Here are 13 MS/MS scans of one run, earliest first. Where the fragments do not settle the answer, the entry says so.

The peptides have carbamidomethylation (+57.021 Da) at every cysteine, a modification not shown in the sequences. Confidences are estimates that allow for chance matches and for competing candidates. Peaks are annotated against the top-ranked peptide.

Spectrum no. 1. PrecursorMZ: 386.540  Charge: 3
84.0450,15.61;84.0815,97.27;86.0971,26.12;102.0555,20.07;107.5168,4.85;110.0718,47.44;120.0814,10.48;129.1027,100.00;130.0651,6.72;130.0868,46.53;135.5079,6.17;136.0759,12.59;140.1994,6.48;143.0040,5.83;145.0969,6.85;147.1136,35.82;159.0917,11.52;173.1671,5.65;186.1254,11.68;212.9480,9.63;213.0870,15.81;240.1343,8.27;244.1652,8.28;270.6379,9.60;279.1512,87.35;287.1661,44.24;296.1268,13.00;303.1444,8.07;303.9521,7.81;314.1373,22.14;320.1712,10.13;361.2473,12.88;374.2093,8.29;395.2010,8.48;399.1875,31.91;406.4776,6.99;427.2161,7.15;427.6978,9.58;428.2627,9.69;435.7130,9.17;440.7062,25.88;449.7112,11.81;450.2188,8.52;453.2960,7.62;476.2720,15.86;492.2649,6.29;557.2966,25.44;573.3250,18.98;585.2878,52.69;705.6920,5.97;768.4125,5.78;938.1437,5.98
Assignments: Imm-Q-NH3 = 84.0450 | Imm-K-NH3 = 84.0815 | Imm-L/I = 86.0971 | Imm-H = 110.0718 | y1-H2O = 129.1027 | y1-NH3 = 130.0868 | Imm-Y = 136.0759 | y1 = 147.1136 | y5 2+ = 287.1661 | PDT-H2O internal = 296.1268 | b2-NH3 = 303.1444 | PDT internal = 314.1373 | b2 = 320.1712 | y3 = 361.2473 | b6 2+ = 399.1875 | PDTL internal = 427.2161 | b7-H2O 2+ = 440.7062 | b7 2+ = 449.7112 | y4 = 476.2720 | a4 = 557.2966 | y5 = 573.3250 | b4 = 585.2878
Putative peptide: YRQHPDTLK
Probability correct: 50%
Not ruled out: YRQHPDTIK (confidence 50%)

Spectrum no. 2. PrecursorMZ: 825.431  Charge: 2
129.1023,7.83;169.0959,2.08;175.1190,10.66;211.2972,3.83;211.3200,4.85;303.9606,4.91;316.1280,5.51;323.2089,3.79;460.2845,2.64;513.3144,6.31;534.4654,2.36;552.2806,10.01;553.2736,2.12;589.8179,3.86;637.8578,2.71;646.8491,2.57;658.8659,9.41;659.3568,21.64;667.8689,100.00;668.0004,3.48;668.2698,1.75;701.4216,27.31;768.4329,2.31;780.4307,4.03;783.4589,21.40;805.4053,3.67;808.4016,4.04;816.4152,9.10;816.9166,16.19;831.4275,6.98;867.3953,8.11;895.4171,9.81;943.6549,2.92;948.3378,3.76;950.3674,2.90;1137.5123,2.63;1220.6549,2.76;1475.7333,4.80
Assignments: y1 = 175.1190 | b2 = 316.1280 | PPK internal = 323.2089 | y4 = 513.3144 | PPKND internal = 552.2806 | y12-H2O 2+ = 658.8659 | y12-NH3 2+ = 659.3568 | y12 2+ = 667.8689 | y7 = 783.4589 | precursor-NH3 2+ = 816.9166 | b7 = 867.3953 | y11-NH3 = 1220.6549 | b13 = 1475.7333
Putative peptide: WEPPKNDGGRPIQR
Probability correct: 90%

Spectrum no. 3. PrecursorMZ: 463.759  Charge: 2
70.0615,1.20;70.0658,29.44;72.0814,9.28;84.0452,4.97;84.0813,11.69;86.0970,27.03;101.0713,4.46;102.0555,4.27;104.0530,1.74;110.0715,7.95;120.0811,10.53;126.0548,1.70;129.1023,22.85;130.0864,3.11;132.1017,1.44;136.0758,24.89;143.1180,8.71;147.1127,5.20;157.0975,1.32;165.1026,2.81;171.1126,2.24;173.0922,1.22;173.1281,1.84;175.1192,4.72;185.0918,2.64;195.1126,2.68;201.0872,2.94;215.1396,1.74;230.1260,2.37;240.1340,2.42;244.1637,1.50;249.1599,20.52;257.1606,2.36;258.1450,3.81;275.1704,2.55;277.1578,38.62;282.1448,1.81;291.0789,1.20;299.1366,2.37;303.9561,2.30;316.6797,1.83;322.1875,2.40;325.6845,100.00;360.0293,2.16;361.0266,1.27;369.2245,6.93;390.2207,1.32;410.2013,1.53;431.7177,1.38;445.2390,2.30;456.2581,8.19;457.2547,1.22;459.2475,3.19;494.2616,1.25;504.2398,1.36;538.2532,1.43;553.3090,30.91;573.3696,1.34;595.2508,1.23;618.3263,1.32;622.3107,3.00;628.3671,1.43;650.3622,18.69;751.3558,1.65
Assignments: Imm-P = 70.0658 | Imm-L/I = 86.0970 | Imm-Y = 136.0758 | PS-CO internal = 157.0975 | y1 = 175.1192 | PS internal = 185.0918 | PP internal = 195.1126 | a2 = 249.1599 | b2 = 277.1578 | PPS internal = 282.1448 | y6-H2O 2+ = 316.6797 | y6 2+ = 325.6845 | y3 = 369.2245 | y4 = 456.2581 | y5 = 553.3090 | y6 = 650.3622
Putative peptide: LYPPSPPR
Probability correct: 99%

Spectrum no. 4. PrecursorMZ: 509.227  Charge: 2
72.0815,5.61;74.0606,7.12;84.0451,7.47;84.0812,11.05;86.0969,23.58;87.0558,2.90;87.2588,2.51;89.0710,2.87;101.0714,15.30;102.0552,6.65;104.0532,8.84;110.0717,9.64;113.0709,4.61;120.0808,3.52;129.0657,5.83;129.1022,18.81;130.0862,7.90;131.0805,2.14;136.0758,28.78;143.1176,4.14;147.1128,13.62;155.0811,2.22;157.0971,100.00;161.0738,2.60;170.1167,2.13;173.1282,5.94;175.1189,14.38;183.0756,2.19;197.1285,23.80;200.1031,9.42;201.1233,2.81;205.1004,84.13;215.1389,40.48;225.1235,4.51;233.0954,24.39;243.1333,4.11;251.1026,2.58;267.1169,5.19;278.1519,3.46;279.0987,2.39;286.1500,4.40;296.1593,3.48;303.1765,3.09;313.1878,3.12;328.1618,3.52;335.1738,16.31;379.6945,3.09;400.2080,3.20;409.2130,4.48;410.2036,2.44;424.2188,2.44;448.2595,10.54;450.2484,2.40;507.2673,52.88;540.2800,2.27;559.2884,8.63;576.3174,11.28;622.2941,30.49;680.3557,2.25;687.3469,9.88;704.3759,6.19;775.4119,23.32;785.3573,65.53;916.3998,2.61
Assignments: a1 = 74.0606 | Imm-Q-NH3 = 84.0451 | Imm-Q = 101.0714 | Imm-M = 104.0532 | Imm-F = 120.0808 | Imm-Y = 136.0758 | y1 = 175.1189 | a2 = 205.1004 | b2 = 233.0954 | YD-CO internal = 251.1026 | YD internal = 279.0987 | y2-NH3 = 286.1500 | y2 = 303.1765 | y3 = 450.2484 | y4 = 507.2673 | y5 = 622.2941 | y6 = 785.3573 | y7 = 916.3998
Putative peptide: TMYDGFQR
Probability correct: 99%
Further peaks fit a co-eluting peptide: EIAQQLGMK, 2+, precursor 509.27. Ions: y1 = 147.1128 | b2 = 243.1333 | y2 = 278.1519 | y3 = 335.1738 | y4 = 448.2595 | y5 = 576.3174 | y6 = 704.3759 | y7 = 775.4119

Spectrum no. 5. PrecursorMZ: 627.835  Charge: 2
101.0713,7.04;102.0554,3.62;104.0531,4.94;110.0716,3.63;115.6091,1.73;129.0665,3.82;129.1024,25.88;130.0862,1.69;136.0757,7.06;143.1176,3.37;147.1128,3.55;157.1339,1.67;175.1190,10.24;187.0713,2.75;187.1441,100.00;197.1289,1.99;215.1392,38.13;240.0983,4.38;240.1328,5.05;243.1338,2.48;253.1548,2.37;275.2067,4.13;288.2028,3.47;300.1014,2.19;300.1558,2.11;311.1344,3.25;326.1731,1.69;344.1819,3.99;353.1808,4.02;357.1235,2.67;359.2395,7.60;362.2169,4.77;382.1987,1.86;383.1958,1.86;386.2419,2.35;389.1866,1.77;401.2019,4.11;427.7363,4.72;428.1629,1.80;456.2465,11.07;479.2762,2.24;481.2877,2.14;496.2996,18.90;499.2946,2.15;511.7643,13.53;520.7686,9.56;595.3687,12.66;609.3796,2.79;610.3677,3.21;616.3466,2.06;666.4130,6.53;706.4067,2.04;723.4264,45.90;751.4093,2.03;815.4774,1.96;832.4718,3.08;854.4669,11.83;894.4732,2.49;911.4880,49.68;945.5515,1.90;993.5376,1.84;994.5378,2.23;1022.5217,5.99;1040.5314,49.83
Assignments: GA-CO internal = 101.0713 | Imm-E = 102.0554 | Imm-M = 104.0531 | Imm-H = 110.0716 | GA internal = 129.0665 | y1 = 175.1190 | EG internal = 187.0713 | a2 = 187.1441 | b2-H2O = 197.1289 | b2 = 215.1392 | LE internal = 243.1338 | y2 = 288.2028 | LEG internal = 300.1558 | b3-H2O = 326.1731 | b3 = 344.1819 | y3 = 359.2395 | y7 2+ = 362.2169 | b4-H2O = 383.1958 | b4 = 401.2019 | y8 2+ = 427.7363 | y9 2+ = 456.2465 | y4-NH3 = 479.2762 | y4 = 496.2996 | y10-H2O 2+ = 511.7643 | y10 2+ = 520.7686 | y5 = 595.3687 | y7-NH3 = 706.4067 | y7 = 723.4264 | y8 = 854.4669 | y9 = 911.4880 | y10-H2O = 1022.5217 | y10 = 1040.5314
Putative peptide: TLEGMGAVHALR
Probability correct: 99%

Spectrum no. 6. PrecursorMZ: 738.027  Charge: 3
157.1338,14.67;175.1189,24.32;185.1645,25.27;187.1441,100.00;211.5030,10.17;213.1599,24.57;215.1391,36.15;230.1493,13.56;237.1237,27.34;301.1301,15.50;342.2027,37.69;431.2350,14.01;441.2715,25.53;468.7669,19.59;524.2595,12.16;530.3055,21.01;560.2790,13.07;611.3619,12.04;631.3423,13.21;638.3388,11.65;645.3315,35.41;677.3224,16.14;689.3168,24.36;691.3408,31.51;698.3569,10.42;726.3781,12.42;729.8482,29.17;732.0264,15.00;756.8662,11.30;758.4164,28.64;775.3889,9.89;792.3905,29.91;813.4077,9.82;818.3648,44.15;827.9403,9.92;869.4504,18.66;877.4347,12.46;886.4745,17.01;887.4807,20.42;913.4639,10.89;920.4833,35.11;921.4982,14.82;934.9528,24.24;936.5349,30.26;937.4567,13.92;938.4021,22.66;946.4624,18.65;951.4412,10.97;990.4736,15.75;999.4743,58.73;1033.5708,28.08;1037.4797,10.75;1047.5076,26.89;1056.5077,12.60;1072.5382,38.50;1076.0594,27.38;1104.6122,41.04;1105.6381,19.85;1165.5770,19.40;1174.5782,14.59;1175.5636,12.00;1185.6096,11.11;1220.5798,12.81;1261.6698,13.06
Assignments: y1 = 175.1189 | a2 = 237.1237 | y8 2+ = 468.7669 | y5 = 611.3619 | precursor-H2O 3+ = 732.0264 | y8 = 936.5349 | y10 = 1104.6122
Putative peptide: TYM[Oxidation]M[Oxidation]SNGYKPAPLDLSHVR
Probability correct: 90%

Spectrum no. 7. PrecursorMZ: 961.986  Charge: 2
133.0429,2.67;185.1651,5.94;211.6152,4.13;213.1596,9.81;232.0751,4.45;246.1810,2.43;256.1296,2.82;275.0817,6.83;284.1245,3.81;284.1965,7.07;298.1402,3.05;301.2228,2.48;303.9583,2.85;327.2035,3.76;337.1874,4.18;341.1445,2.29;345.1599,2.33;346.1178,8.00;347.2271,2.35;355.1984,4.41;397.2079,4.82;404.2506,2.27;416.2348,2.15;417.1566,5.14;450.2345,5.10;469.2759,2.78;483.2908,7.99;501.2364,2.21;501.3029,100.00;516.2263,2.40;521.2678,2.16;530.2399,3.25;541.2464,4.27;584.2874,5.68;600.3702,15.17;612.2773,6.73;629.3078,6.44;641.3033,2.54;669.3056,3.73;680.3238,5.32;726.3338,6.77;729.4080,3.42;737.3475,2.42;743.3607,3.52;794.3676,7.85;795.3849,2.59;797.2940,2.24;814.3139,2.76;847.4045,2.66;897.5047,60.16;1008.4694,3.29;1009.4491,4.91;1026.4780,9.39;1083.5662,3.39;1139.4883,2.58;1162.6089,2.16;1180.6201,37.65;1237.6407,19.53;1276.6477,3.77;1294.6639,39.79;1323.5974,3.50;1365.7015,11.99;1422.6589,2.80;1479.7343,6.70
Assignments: Imm-C(cam) = 133.0429 | a2 = 185.1651 | b2 = 213.1596 | AC internal = 232.0751 | y2 = 246.1810 | PGT internal = 256.1296 | CN internal = 275.0817 | PGE internal = 284.1245 | b3 = 284.1965 | EPA internal = 298.1402 | GPGE internal = 341.1445 | LAC internal = 345.1599 | ACN internal = 346.1178 | y3 = 347.2271 | VPGT internal = 355.1984 | PAEV internal = 397.2079 | y4 = 404.2506 | ACNA internal = 417.1566 | y5-H2O = 483.2908 | y5 = 501.3029 | b5-NH3 = 541.2464 | y6 = 600.3702 | b6-NH3 = 612.2773 | b6 = 629.3078 | b7-NH3 = 669.3056 | y7 = 729.4080 | y9 = 897.5047 | b11-NH3 = 1009.4491 | y11 = 1083.5662 | y12-H2O = 1162.6089 | y12 = 1180.6201 | y13 = 1237.6407 | y14-H2O = 1276.6477 | y14 = 1294.6639 | b14 = 1323.5974 | y15 = 1365.7015 | b15 = 1422.6589 | y16 = 1479.7343
Putative peptide: VLACNAGGPGEPAEVPGTVK
Probability correct: 99%

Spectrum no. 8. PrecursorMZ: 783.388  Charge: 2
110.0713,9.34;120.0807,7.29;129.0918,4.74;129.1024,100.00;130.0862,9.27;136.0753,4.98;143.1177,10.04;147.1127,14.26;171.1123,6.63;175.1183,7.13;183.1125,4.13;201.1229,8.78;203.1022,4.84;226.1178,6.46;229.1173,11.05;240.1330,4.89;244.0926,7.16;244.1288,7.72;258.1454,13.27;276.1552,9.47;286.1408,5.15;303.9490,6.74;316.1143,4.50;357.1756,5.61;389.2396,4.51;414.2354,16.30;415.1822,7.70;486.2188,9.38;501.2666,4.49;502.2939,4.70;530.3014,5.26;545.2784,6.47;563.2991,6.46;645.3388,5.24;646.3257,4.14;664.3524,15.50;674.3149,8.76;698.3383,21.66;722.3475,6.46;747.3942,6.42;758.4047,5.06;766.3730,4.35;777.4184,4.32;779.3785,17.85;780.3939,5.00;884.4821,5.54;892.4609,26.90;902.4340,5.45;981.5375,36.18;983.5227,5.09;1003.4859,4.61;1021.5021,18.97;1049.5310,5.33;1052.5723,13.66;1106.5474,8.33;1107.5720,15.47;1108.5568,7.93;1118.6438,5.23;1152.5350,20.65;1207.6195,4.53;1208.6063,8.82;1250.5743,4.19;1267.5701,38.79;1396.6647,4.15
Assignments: y1-H2O = 129.1024 | y1-NH3 = 130.0862 | a2 = 143.1177 | y1 = 147.1127 | b2 = 171.1123 | SI-H2O internal = 183.1125 | SI internal = 201.1229 | LD internal = 229.1173 | KD internal = 244.1288 | y2-H2O = 258.1454 | y2 = 276.1552 | y3 = 389.2396 | b4 = 414.2354 | b5 = 545.2784 | y5 = 563.2991 | a6 = 646.3257 | y6 = 664.3524 | b6 = 674.3149 | y12 2+ = 698.3383 | y7 = 779.3785 | y8 = 892.4609 | b8 = 902.4340 | b9 = 1003.4859 | y9 = 1021.5021 | y10 = 1152.5350 | y11 = 1267.5701
Putative peptide: GLKDMELDTSSIEK
Probability correct: 99%

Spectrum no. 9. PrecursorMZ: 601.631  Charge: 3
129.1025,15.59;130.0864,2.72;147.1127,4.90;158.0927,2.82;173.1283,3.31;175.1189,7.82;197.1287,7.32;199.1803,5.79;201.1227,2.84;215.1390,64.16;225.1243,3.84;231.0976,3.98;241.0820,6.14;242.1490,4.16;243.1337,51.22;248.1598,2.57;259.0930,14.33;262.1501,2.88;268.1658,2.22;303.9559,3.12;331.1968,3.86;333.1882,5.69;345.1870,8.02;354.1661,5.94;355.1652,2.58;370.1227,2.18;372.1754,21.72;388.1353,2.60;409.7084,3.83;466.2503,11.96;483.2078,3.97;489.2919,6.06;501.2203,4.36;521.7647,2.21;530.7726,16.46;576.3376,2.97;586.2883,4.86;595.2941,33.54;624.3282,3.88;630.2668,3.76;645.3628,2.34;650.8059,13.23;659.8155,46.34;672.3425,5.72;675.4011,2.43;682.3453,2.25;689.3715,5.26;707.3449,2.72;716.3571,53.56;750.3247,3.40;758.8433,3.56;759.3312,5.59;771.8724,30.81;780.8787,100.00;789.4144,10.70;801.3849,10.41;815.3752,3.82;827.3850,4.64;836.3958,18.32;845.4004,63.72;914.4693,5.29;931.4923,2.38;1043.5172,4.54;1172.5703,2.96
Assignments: y1-NH3 = 158.0927 | y1 = 175.1189 | a2 = 215.1390 | b2-H2O = 225.1243 | EE-CO internal = 231.0976 | EE-H2O internal = 241.0820 | b2 = 243.1337 | EE internal = 259.0930 | y2 = 262.1501 | y3 = 333.1882 | y6 2+ = 345.1870 | b3-H2O = 354.1661 | EEE-H2O internal = 370.1227 | b3 = 372.1754 | EEE internal = 388.1353 | y7 2+ = 409.7084 | y8 2+ = 466.2503 | y4 = 489.2919 | EELE internal = 501.2203 | y9-H2O 2+ = 521.7647 | y9 2+ = 530.7726 | y10-H2O 2+ = 586.2883 | y10 2+ = 595.2941 | y11-H2O 2+ = 650.8059 | y11 2+ = 659.8155 | y6-NH3 = 672.3425 | y6 = 689.3715 | y12-H2O 2+ = 707.3449 | y12 2+ = 716.3571 | y13-H2O 2+ = 771.8724 | y13 2+ = 780.8787 | y7-NH3 = 801.3849 | y14-H2O 2+ = 836.3958 | y14 2+ = 845.4004 | y8-NH3 = 914.4693 | y8 = 931.4923 | y9-NH3 = 1043.5172
Putative peptide: IEELEEEIEAERASR
Probability correct: 99%

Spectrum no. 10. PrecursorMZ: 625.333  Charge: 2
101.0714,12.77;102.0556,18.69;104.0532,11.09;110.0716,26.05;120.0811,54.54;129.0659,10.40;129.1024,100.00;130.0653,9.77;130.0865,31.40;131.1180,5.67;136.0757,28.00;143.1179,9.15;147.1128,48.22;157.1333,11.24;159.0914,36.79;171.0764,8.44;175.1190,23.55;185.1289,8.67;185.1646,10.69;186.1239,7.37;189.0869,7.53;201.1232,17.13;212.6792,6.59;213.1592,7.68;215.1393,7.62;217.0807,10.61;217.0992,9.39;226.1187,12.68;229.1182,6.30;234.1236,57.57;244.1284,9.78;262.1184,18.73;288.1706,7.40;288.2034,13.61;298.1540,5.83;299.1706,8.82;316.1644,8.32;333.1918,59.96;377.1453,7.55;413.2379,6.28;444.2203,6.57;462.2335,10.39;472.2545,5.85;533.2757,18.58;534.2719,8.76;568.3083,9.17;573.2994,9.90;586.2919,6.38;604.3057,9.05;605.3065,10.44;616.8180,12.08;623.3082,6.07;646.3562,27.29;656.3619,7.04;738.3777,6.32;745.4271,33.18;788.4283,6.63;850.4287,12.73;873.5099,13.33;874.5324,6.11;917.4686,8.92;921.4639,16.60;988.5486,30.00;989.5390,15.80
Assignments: Imm-E = 102.0556 | Imm-F = 120.0811 | y1-H2O = 129.1024 | y1-NH3 = 130.0865 | y1 = 147.1128 | LA-CO internal = 157.1333 | Imm-W = 159.0914 | LA internal = 185.1289 | VL-CO internal = 185.1646 | VL internal = 213.1592 | a2 = 234.1236 | DK internal = 244.1284 | b2 = 262.1184 | y2-NH3 = 316.1644 | y2 = 333.1918 | b3 = 377.1453 | VLAE internal = 413.2379 | y3-H2O = 444.2203 | y3 = 462.2335 | y4 = 533.2757 | y9 2+ = 568.3083 | b5-H2O = 586.2919 | b5 = 604.3057 | precursor-NH3 2+ = 616.8180 | y5 = 646.3562 | y6 = 745.4271 | b7 = 788.4283 | y7 = 873.5099 | b8 = 917.4686 | y8 = 988.5486
Putative peptide: NFDKVLAEWK
Probability correct: 99%

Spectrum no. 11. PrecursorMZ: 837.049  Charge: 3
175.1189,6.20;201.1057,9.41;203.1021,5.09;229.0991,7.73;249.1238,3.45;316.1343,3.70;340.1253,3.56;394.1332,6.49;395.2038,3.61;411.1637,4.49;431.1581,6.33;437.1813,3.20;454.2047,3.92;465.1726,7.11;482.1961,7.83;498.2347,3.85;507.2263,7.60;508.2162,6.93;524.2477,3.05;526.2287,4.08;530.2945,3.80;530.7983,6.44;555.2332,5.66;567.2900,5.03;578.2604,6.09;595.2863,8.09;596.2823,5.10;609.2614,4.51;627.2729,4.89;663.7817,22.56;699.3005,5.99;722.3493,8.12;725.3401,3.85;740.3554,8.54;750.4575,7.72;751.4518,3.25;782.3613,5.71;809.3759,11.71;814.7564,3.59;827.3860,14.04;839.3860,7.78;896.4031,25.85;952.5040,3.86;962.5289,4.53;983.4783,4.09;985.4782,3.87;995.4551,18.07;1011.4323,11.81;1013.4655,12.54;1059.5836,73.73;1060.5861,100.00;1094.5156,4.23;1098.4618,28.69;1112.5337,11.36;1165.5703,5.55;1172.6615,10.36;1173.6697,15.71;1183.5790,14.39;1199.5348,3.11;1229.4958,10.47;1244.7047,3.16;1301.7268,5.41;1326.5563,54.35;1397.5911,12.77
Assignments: y1 = 175.1189 | PM-CO internal = 201.1057 | PM internal = 229.0991 | PMS internal = 316.1343 | b3 = 340.1253 | y3 = 395.2038 | PMSD internal = 431.1581 | b9-H2O 2+ = 498.2347 | b5-H2O = 508.2162 | b5 = 526.2287 | y4 = 555.2332 | b6-H2O = 609.2614 | b6 = 627.2729 | y13 2+ = 663.7817 | y14 2+ = 699.3005 | b7-H2O = 722.3493 | y6 = 725.3401 | b7 = 740.3554 | y7 = 782.3613 | b8-H2O = 809.3759 | b8 = 827.3860 | y8 = 839.3860 | y9 = 896.4031 | a9 = 985.4782 | b9-H2O = 995.4551 | y10 = 1011.4323 | b9 = 1013.4655 | y11 = 1098.4618 | b10 = 1112.5337 | b11-H2O = 1165.5703 | b11 = 1183.5790 | y12 = 1229.4958 | y13 = 1326.5563 | y14 = 1397.5911
Putative peptide: SDHSVTLSWVAPMSDGGGGLCGYR
Probability correct: 99%

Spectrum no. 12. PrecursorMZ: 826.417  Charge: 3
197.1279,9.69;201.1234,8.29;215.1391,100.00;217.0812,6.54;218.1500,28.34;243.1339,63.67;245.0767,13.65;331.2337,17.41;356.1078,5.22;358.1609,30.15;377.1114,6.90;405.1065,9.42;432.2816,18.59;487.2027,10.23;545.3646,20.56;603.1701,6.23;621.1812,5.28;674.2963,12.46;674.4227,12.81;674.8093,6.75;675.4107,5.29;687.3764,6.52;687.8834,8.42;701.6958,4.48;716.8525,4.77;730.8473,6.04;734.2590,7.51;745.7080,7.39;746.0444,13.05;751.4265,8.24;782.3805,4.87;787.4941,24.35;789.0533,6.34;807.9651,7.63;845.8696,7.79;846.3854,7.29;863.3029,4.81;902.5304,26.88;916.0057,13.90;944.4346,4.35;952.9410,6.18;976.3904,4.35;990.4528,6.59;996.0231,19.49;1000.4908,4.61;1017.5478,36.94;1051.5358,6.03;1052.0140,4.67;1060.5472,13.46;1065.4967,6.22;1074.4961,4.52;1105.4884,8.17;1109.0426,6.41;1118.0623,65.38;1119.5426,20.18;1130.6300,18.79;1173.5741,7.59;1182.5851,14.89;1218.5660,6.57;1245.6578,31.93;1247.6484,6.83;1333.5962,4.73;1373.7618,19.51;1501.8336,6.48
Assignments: y2-NH3 = 201.1234 | a2 = 215.1391 | SE internal = 217.0812 | y2 = 218.1500 | b2 = 243.1339 | ED internal = 245.0767 | y3 = 331.2337 | b3 = 358.1609 | ECS internal = 377.1114 | DEC internal = 405.1065 | y4 = 432.2816 | b4 = 487.2027 | y5 = 545.3646 | y12 2+ = 687.3764 | y12 2+ isotope = 687.8834 | b12 2+ = 730.8473 | b6 = 734.2590 | y19 3+ = 745.7080 | y19 3+ isotope = 746.0444 | y13 2+ = 751.4265 | y7 = 787.4941 | y14 2+ = 807.9651 | b14 2+ = 845.8696 | b7 = 863.3029 | y8 = 902.5304 | y16 2+ = 916.0057 | b8 = 976.3904 | y17 2+ = 996.0231 | y9 = 1017.5478 | y18-H2O 2+ = 1051.5358 | y18-NH3 2+ = 1052.0140 | y18 2+ = 1060.5472 | b18-NH3 2+ = 1065.4967 | y19-H2O 2+ = 1109.0426 | y19 2+ = 1118.0623 | y10 = 1130.6300 | y20-H2O 2+ = 1173.5741 | y20 2+ = 1182.5851 | y11 = 1245.6578 | y12 = 1373.7618 | y13 = 1501.8336
Putative peptide: LEDECSELKKDIDDLELTLAK
Probability correct: 99%

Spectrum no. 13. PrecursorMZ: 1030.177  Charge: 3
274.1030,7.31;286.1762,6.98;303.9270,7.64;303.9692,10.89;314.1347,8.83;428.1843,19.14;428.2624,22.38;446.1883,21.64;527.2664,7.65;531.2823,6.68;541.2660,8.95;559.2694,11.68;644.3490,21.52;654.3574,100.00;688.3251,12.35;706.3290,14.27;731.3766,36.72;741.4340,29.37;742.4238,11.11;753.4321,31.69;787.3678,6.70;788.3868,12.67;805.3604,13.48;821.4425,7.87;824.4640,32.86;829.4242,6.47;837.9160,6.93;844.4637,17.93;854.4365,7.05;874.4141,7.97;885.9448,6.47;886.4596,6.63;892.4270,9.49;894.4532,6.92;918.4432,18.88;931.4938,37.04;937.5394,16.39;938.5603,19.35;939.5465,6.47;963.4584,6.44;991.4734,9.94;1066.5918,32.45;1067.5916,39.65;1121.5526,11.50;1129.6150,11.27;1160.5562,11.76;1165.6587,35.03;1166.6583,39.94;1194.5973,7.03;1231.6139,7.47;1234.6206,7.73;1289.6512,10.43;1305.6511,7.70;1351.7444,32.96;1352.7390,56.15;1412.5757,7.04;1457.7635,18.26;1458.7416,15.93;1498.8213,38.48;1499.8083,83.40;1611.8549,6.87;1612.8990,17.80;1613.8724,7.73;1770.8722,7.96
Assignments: y6 = 644.3490 | y7 = 731.3766 | b8 = 805.3604 | y8 = 844.4637 | y17 2+ = 885.9448 | b9 = 918.4432 | y9 = 931.4938 | y11 = 1129.6150 | b11 = 1160.5562 | y12 = 1289.6512 | y14 = 1457.7635 | y17 = 1770.8722
Putative peptide: MGVEAVM[Oxidation]ALLEGTPDTPACVVSLSGNQAVR
Probability correct: 85%

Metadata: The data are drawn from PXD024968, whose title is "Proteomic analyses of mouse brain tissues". Source species: Mus musculus. Digest: trypsin. The instrument was Q Exactive HF, and the fragmentation method was HCD.